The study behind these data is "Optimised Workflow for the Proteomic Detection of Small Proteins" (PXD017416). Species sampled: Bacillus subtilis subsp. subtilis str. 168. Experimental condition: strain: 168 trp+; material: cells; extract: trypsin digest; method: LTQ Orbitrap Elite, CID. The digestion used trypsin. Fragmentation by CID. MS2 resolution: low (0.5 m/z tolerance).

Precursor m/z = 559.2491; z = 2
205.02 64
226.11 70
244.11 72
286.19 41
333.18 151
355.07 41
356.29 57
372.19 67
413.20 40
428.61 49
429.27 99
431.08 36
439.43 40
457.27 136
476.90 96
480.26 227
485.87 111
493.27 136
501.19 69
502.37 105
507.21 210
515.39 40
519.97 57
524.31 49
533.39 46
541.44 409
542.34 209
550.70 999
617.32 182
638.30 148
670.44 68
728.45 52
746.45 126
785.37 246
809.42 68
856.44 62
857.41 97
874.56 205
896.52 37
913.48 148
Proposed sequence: NEQEHFKGE, probability 99%
Modifications: none
Protein match: Aldo-keto reductase IolS (iolS, P46336)
Position in protein: 228-236
Taxon: Bacillus subtilis
Precursor neutral mass: 1116.484 Da
Termini: one end was not made by the enzyme
Order not fixed by the main ion series: none
Annotated peaks: y2 205.02; b2-H2O 226.11; b2 244.11; y3 333.18; b3-NH3 355.07; b3 372.19; b7^2+ 457.27; y4 480.26; b8^2+ 485.87; y8-H2O^2+ 493.27; b4 501.19; y8^2+ 502.37; prec-H2O^2+ 550.70; y5 617.32; b5 638.30; y6-H2O 728.45; y6 746.45; b6 785.37; y7-H2O 856.44; y7-NH3 857.41; y7 874.56; b7-NH3 896.52; b7 913.48